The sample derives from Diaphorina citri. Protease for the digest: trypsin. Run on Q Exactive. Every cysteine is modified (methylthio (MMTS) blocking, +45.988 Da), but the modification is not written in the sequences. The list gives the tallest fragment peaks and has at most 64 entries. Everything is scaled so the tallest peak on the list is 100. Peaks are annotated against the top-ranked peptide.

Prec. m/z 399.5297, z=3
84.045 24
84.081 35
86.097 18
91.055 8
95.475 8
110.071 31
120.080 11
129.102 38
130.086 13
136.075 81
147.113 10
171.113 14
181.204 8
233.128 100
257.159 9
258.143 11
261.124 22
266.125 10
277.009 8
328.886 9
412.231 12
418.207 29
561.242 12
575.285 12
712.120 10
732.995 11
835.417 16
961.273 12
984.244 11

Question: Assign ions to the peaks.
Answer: 147.113 (y1 +K), 412.231 (y3 +HQ), 575.285 (y4 +Y), 835.417 (y6 +PY), 418.207 (y6++), 129.102 (y1-H2O), 130.086 (y1-NH3), 257.159 (y2-H2O), 258.143 (y2-NH3), 171.113 (a2), 561.242 (int. PYYH), 84.045 (imm. Q-NH3), 84.081 (imm. K-NH3), 110.071 (imm. H), 136.075 (imm. Y)

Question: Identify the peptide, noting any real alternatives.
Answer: {"TPYPYYHQK": 0.99}

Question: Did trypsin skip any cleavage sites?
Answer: Zero missed sites.

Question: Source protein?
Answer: NADH dehydrogenase [ubiquinone] 1 beta subcomplex subunit 10 (LOC108253180, A0A3Q0J698), residues 42 to 50.

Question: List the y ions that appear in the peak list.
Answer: y1, y3, y4 and y6.